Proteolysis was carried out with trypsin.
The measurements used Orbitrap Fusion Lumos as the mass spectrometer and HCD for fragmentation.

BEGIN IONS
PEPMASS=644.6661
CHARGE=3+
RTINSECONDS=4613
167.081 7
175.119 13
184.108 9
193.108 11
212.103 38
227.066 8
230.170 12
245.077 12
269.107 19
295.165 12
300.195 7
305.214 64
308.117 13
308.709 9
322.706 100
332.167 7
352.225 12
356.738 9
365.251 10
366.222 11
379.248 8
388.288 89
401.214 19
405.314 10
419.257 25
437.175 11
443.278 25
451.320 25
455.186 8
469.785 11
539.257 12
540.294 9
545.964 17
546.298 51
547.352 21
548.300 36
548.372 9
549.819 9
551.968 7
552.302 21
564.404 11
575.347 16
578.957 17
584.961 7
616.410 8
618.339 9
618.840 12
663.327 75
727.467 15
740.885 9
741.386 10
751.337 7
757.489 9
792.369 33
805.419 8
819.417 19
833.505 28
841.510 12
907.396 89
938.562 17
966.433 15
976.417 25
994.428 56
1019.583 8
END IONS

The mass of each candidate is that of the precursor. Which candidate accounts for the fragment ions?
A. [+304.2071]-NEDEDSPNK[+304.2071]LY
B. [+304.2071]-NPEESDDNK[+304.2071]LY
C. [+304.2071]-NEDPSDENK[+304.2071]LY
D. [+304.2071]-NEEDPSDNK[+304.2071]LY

Candidate A. Matches (b and y ions) = 12 for A, 5 for B, 7 for C and 7 for D.

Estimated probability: 0.99
Fragment matches: {"y2": 295.165, "y3": 727.467, "y4": 841.510, "y5": 938.562, "y5^2+": 469.785, "b1": 419.257, "b2": 548.300, "b3": 663.327, "b4": 792.369, "b5": 907.396, "b6": 994.428, "b9^2+": 819.417, "b6-H2O": 976.417, "a6": 966.433, "internal PNK[+304.2071]L": 757.489, "tag ion": 305.214}